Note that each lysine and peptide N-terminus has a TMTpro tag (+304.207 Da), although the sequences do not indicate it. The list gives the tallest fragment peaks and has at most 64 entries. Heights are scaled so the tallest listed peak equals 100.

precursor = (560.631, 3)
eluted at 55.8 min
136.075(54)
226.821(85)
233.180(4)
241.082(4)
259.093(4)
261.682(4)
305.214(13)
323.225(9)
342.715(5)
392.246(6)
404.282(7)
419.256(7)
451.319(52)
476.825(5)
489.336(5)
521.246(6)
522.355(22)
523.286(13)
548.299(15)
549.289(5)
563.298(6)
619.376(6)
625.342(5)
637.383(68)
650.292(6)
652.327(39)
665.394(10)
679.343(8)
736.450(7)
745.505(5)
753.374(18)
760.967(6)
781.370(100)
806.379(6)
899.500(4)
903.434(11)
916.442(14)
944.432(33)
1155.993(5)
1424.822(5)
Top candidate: SMEEYVN[Deamidated]AK (confidence 99%)
Formula: C61[13C]14H120N12[15N]4O24S; Theoretical neutral mass: 1678.8733 Da; Bond coverage: 8 of 8; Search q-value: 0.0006; Organism: Bdellovibrio bacteriovorus; Precursor neutral mass: 1678.871 Da; Order not fixed by the main ion series: none
Fragment matches: 781.370 is b4; 637.383 is y3; 136.075 is imm. Y; 451.319 is y1; 652.327 is b3; 944.432 is b5; 522.355 is y2; 753.374 is a4; 916.442 is a5; 523.286 is b2; 305.214 is intact tag; 736.450 is y4; 392.246 is b1; 619.376 is y3-H2O; 261.682 is y2(2+); 241.082 is internal-EE-H2O; 259.093 is internal-EE

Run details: The peptides result from digestion with trypsin. MS used: Orbitrap Fusion Lumos.